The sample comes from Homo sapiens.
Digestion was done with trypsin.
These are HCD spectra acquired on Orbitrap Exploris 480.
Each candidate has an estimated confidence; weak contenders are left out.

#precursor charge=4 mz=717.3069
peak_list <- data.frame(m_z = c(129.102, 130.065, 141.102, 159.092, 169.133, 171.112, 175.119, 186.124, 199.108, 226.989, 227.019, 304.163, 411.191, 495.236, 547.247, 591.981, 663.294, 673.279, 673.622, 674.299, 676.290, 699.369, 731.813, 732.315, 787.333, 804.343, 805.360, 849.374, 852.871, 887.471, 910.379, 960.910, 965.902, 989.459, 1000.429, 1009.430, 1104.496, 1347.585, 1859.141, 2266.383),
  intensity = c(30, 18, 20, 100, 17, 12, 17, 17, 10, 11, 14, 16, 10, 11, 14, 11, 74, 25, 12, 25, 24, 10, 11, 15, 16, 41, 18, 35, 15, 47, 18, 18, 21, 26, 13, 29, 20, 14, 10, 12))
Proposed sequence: K[Carbamidomethyl]SSTSDWPTDNQDGWDGKQENEER
Probability: 35%
Also possible: [Carbamidomethyl]-KSSTSDWPTDNQDGWDGKQENEER (30%); KSSTSD[Carbamidomethyl]WPTDNQDGWDGKQENEER (10%)
These differ only in where the modification sits.
Precursor neutral mass: 2865.198 Da
Identified fragments (best match):
| m/z | ion |
|---|---|
| 159.092 | immonium W |
| 171.112 | internal PT-28 |
| 175.119 | y1 |
| 186.124 | internal GK |
| 199.108 | internal PT |
| 304.163 | y2 |
| 495.236 | y8(2+) |
| 547.247 | y4 |
| 663.294 | b6 |
| 674.299 | y11(2+) |
| 676.290 | y5 |
| 731.813 | y12(2+) |
| 732.315 | y12(2+) M+1 |
| 804.343 | y6 |
| 849.374 | b7 |
| 852.871 | y14(2+) |
| 910.379 | y15(2+) |
| 960.910 | y16(2+) |
| 989.459 | y8 |
| 1000.429 | y17-18(2+) |
| 1009.430 | y17(2+) |
| 1104.496 | y9 |
| 1347.585 | y11 |